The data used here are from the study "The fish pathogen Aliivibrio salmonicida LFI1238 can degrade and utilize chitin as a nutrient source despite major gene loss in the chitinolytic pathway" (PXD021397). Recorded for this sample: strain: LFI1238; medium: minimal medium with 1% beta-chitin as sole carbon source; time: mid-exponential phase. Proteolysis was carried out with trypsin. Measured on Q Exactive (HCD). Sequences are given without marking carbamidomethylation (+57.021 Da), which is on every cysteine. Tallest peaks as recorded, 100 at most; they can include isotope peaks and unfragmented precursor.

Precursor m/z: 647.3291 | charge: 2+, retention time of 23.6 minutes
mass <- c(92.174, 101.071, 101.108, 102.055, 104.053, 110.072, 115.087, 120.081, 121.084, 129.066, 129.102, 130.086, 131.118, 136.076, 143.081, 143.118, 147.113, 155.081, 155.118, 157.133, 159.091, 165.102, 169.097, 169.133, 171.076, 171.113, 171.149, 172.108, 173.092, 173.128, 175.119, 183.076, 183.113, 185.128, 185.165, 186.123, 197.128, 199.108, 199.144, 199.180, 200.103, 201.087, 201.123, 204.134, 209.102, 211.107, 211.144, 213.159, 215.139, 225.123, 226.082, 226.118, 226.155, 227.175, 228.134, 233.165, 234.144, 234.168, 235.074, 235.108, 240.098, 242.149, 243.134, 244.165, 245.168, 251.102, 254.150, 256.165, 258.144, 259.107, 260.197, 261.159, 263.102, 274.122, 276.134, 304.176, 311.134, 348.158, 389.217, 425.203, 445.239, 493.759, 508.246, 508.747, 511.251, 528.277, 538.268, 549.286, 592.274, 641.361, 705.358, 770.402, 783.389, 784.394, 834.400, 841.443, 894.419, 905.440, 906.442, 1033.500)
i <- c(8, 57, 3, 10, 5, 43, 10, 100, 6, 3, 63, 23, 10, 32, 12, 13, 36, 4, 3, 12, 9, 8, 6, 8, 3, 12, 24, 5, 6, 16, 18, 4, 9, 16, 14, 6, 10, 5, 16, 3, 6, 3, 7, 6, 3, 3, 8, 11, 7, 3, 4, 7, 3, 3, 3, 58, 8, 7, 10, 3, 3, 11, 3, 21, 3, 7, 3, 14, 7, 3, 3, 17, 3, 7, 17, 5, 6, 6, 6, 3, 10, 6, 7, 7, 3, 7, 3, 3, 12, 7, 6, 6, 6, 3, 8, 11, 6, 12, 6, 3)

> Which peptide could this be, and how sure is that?
LFQAELM(ox)SNPK
Certainty: confident, 99%

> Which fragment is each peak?
147.113 y1, 244.165 y2, 445.239 y4, 592.274 y5, 705.358 y6, 834.400 y7, 905.440 y8, 1033.500 y9, 261.159 b2, 389.217 b3, 129.102 y1-H2O, 130.086 y1-NH3, 226.155 y2-H2O, 528.277 y5-CH4SO, 641.361 y6-CH4SO, 770.402 y7-CH4SO, 841.443 y8-CH4SO, 508.246 y9-H2O++, 233.165 a2, 348.158 internal-LM(ox)S, 101.071 immonium Q, 101.108 immonium K, 102.055 immonium E, 104.053 immonium M, 120.081 immonium F, 121.084 immonium F isotope, 234.168 a2 isotope, 245.168 y2 isotope, 508.747 y9-H2O++ isotope, 906.442 y8 isotope

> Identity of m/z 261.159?
The peak at m/z 261.159 is the ion b2, which here means the first 2 residues (LF), charge 1+.

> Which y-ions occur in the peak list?
y1, y2, y4, y5, y6, y7, y8 and y9.